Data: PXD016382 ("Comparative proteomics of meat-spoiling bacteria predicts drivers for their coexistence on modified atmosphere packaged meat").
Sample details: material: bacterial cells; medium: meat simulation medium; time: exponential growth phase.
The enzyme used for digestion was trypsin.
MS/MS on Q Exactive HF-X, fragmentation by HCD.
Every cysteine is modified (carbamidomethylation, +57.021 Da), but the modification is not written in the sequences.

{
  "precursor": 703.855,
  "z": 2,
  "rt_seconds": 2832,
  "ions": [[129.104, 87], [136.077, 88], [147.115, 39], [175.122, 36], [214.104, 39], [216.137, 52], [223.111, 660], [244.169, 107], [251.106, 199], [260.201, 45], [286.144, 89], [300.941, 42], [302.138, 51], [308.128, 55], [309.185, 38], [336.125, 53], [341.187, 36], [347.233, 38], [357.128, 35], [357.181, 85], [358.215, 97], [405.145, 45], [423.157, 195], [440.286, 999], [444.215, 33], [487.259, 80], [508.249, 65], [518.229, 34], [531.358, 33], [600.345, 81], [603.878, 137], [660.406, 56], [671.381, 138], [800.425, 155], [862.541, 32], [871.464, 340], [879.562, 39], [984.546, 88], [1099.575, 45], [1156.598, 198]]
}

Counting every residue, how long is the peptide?
It has 13 residues.

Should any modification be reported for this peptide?
No reportable modification.

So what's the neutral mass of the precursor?
Computed: 1405.695 Da. Method: (m/z − 1.00728) × 2.

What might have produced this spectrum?
SYGDIAEAIENPK (prob. 99%)

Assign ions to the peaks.
y1-H2O	129.104
Y immonium	136.077
y1	147.115
a2	223.111
y2	244.169
b2	251.106
int(GDI)	286.144
b3	308.128
int(YGD)	336.125
y3-NH3	341.187
int(IEN)	357.181
y3	358.215
b4-H2O	405.145
b4	423.157
y4	487.259
b5-H2O	518.229
y5	600.345
y6	671.381
y7	800.425
y8	871.464
y9	984.546
y10	1099.575
y11	1156.598

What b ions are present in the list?
b2, b3 and b4.

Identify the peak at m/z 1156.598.
mz=1156.598; ion=y11; description=the last 11 residues (GDIAEAIENPK), charge 1+

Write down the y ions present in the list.
y1, y2, y3, y4, y5, y6, y7, y8, y9, y10 and y11.

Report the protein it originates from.
Methylated-DNA--protein-cysteine methyltransferase (MX635_10355, A0AAW8RAK1, Carnobacterium divergens), residues 90 to 102.